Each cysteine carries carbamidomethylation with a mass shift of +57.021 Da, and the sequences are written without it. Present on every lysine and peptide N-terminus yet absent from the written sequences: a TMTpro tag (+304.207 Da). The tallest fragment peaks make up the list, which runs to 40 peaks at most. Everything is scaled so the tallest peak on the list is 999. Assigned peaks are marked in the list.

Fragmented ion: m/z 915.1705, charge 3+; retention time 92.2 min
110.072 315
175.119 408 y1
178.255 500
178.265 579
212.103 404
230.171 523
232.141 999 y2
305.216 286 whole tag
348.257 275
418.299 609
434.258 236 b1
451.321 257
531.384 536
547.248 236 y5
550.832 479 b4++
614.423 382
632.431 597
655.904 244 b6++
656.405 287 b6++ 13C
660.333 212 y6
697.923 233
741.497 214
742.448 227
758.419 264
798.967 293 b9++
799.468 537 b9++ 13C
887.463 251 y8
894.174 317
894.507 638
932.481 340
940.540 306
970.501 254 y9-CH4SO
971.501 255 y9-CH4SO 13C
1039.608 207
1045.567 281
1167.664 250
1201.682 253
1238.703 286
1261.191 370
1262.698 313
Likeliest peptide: EKFSPLTANLM[Oxidation]NLLAEN[Deamidated]GR
Chance of being right: 98%
Mods: oxidation on M11 and deamidation on N17; Elemental formula: C108[13C]14H201N27[15N]4O37S; Precursor error: +0.9 ppm; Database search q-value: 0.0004; Organism: Mus musculus; Precursor neutral mass: 2742.490 Da; Residues whose order the peaks leave open: K2-S4, P5-L6, T7-N9, L10-M11, N12-L13, A15-N17

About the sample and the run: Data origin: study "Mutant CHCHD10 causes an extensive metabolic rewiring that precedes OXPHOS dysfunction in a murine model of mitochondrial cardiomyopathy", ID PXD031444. Sample: Mus musculus. The sample: material: heart. Enzyme used for proteolysis: trypsin. Acquisition details: instrument Orbitrap Fusion Lumos, fragmentation HCD.